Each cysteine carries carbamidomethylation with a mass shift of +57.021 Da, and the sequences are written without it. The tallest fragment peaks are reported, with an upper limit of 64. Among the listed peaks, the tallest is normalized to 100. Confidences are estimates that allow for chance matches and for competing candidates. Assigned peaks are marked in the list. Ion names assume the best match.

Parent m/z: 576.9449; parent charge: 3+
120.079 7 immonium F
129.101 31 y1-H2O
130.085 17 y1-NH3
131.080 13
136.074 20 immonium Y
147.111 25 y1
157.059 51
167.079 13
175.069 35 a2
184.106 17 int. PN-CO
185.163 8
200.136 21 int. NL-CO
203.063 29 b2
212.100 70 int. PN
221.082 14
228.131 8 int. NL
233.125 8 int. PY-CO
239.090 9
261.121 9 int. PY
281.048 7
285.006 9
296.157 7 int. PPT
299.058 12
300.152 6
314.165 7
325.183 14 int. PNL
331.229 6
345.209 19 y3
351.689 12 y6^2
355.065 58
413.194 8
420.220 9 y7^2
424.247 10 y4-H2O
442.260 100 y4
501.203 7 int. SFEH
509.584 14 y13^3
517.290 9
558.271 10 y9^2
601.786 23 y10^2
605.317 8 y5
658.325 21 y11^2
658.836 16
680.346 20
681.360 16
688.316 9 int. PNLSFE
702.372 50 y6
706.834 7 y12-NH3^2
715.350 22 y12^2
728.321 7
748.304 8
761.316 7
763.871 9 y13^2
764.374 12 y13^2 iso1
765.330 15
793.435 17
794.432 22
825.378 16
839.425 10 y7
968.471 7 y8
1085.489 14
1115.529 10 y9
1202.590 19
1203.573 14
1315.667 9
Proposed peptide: SDPNLSFEHPYPPTK, 99%
PTMs: none | Cleavages seen: 12 of 14 | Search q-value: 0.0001 | Protein: WD repeat-containing protein LWD1 (LWD1, Q9LPV9) | Protein's organism: Arabidopsis thaliana | Order not fixed by the main ion series: S1-D2, P13-T14
Another precursor seems to contribute: EKYETNPALYGELAK, charge 3, m/z 575.96; its peaks: 331.229 = y3, 517.290 = y5, 765.330 = b6, 793.435 = y7

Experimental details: In terms of species, the sample is from Arabidopsis thaliana. Protease used: trypsin. Mass spectrometer: Orbitrap Exploris 480. Fragmentation method: HCD.